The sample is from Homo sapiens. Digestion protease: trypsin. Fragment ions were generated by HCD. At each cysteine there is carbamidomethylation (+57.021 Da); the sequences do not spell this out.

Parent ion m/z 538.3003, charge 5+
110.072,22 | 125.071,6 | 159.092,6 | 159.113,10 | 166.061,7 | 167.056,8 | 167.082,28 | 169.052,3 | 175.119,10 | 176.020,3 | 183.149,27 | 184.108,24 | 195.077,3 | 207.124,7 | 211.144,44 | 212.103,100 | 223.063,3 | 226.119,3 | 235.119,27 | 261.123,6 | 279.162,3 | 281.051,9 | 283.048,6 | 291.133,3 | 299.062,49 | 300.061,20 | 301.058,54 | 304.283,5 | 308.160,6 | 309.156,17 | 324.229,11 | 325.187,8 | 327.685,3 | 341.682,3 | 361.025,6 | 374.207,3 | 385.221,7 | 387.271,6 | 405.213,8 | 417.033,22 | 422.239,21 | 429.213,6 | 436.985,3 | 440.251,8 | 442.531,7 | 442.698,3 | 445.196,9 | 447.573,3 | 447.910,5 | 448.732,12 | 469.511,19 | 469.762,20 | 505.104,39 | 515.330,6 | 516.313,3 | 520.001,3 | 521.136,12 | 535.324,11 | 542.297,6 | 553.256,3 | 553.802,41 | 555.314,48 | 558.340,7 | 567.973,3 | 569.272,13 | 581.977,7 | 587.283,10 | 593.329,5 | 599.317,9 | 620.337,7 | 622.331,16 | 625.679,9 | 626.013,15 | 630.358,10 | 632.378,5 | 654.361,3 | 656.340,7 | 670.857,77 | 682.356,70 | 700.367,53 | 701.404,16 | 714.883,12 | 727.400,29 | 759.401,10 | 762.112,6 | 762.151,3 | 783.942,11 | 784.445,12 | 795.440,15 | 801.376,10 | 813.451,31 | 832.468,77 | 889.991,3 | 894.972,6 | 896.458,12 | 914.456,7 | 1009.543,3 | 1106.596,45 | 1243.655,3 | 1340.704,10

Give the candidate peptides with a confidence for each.
IPYPAGTLPNPLLPHPLHENEVLR
Chance of being right: 0.99
Close rivals: -

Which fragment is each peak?
212.103 internal-PN; 670.857 y11^2; 832.468 y14^2; 682.356 b7-H2O; 700.367 b7; 555.314 y14^3; 1106.596 y9; 211.144 b2; 553.802 y9^2; 813.451 b8; 727.400 y12^2; 235.119 internal-PH; 183.149 a2; 184.108 internal-PN-CO; 110.072 immonium H; 422.239 internal-LPNP; 309.156 internal-PNP; 622.331 y10^2; 626.013 y16^3 iso1; 795.440 b8-H2O; 784.445 y13^2 iso1; 448.732 y7^2; 896.458 y7; 535.324 internal-PNPLL; 783.942 y13^2; 324.229 internal-PLL; 587.283 internal-PYPAGT; 630.358 y5; 175.119 y1; 1340.704 y11; 759.401 y6; 625.679 y16^3; 599.317 b6; 325.187 internal-LPN; 440.251 internal-PAGTL; 558.340 internal-PLLPH; 207.124 internal-PH-CO; 542.297 b5; 429.213 internal-PYPA; 261.123 internal-PY; 387.271 y3; 593.329 y15^3; 632.378 internal-PNPLLP; 516.313 y4; 1009.543 y8; 374.207 b3; 1243.655 y10; 226.119 internal-PAG; 447.573 y11^3